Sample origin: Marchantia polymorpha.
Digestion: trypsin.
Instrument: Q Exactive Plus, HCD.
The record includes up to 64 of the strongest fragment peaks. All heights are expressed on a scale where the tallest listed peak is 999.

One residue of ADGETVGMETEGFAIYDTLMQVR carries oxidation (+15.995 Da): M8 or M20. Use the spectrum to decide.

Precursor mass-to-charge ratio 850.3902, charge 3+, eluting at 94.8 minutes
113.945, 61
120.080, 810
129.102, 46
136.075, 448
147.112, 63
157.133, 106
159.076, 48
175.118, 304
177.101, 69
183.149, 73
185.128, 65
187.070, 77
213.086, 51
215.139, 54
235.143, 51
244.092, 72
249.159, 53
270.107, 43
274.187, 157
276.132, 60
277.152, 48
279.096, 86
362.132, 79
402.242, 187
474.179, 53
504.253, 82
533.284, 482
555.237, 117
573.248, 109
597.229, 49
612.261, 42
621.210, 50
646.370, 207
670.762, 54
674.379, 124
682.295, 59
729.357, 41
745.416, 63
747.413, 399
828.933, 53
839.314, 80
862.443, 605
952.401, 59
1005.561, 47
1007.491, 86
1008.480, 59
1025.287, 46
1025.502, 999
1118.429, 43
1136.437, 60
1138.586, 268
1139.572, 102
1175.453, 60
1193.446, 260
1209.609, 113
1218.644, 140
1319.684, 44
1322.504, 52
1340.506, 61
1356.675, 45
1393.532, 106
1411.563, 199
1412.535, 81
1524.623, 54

M8 carries the modification: ADGETVGM(+15.99)ETEGFAIYDTLMQVR. For y4 at 533.284, y7 at 862.443 and y8 at 1025.502, M8 gives a match and placement on M20 gives none.

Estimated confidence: very strong
Peak annotations: {"y8": 1025.502, "F immonium": 120.080, "y7": 862.443, "y4": 533.284, "Y immonium": 136.075, "y6": 747.413, "y1": 175.118, "y9": 1138.586, "b12": 1193.446, "y5": 646.370, "b14": 1411.563, "y3": 402.242, "y2": 274.187, "b6-H2O": 555.237, "y10": 1209.609, "b6": 573.248, "internal AI-CO": 157.133, "b14-H2O": 1393.532, "internal YD": 279.096, "y8-H2O": 1007.491, "y8-H2O++": 504.253, "b2": 187.070, "b3": 244.092, "internal AI": 185.128, "b13": 1340.506, "internal GFA": 276.132, "b12-H2O": 1175.453, "b11": 1136.437, "y8-NH3": 1008.480, "internal TL": 215.139, "b15": 1524.623, "internal IY-CO": 249.159, "b5": 474.179, "b13-H2O": 1322.504, "internal IY": 277.152, "a2": 159.076, "y11": 1356.675, "b11-H2O": 1118.429, "b7-H2O": 612.261}